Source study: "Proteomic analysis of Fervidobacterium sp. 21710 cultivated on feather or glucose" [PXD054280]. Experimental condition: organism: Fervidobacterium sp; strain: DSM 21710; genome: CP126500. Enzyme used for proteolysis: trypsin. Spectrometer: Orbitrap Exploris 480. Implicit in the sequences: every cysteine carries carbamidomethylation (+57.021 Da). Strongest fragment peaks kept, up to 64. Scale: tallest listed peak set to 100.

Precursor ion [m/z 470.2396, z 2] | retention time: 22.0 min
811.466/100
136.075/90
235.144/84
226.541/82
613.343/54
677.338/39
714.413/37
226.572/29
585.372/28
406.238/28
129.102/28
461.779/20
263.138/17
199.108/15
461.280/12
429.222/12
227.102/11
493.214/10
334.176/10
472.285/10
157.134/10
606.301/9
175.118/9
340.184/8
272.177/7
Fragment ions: 136.075 immonium Y | 175.118 y1 | 235.144 a2 | 263.138 b2 | 334.176 b3 | 429.222 y4-64 | 493.214 y4 | 606.301 y5 | 613.343 y6-64 | 677.338 y6
Best match: YVALM(+15.99)NGR
Probability correct: 0.99
Alternatives: none in contention
PTMs: oxidation on M5
Molecular formula: C40H66N12O12S
Error: +0.3 ppm
Intensity explained: 44%
Bond coverage: 4 of 7
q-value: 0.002
Probably co-isolated: KPELLSPR (2+), giving 472.285 y4 | 585.372 y5 | 714.413 y6 | 811.466 y7